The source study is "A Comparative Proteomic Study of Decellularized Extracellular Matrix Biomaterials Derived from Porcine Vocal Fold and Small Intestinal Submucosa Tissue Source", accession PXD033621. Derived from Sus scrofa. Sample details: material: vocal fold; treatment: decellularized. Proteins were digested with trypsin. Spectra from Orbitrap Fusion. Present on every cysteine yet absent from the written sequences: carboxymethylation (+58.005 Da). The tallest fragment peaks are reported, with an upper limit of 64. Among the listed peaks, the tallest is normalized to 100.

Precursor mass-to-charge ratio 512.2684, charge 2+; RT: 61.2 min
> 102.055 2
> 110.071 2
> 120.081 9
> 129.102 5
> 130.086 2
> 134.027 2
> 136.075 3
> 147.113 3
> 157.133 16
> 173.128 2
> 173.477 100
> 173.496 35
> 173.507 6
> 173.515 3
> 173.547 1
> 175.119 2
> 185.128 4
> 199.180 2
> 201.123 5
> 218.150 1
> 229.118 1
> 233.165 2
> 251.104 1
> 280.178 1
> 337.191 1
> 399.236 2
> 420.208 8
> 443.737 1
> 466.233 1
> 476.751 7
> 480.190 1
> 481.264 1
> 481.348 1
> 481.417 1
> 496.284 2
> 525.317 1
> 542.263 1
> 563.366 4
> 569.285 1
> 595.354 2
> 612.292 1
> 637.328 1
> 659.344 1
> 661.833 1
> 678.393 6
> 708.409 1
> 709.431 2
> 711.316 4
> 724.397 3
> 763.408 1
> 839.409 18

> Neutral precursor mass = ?
Take the m/z, subtract 1.00728, multiply what remains by 2, and you get 1022.522 Da.

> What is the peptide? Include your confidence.
ALCDFLRK
Match probability: 0.99

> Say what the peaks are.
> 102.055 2 unassigned
> 110.071 2 unassigned
> 120.081 9 immonium F
> 129.102 5 y1-H2O
> 130.086 2 y1-NH3
> 134.027 2 unassigned
> 136.075 3 unassigned
> 147.113 3 y1
> 157.133 16 a2
> 173.128 2 unassigned
> 173.477 100 unassigned
> 173.496 35 unassigned
> 173.507 6 unassigned
> 173.515 3 unassigned
> 173.547 1 unassigned
> 175.119 2 unassigned
> 185.128 4 b2
> 199.180 2 unassigned
> 201.123 5 unassigned
> 218.150 1 unassigned
> 229.118 1 unassigned
> 233.165 2 unassigned
> 251.104 1 unassigned
> 280.178 1 unassigned
> 337.191 1 unassigned
> 399.236 2 unassigned
> 420.208 8 y6^2
> 443.737 1 unassigned
> 466.233 1 unassigned
> 476.751 7 y7^2
> 480.190 1 unassigned
> 481.264 1 unassigned
> 481.348 1 unassigned
> 481.417 1 unassigned
> 496.284 2 unassigned
> 525.317 1 unassigned
> 542.263 1 unassigned
> 563.366 4 y4
> 569.285 1 unassigned
> 595.354 2 unassigned
> 612.292 1 unassigned
> 637.328 1 unassigned
> 659.344 1 unassigned
> 661.833 1 unassigned
> 678.393 6 y5
> 708.409 1 unassigned
> 709.431 2 unassigned
> 711.316 4 unassigned
> 724.397 3 unassigned
> 763.408 1 unassigned
> 839.409 18 y6

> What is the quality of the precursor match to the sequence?
Compared with the calculated m/z (512.2682), the error amounts to +0.3 ppm.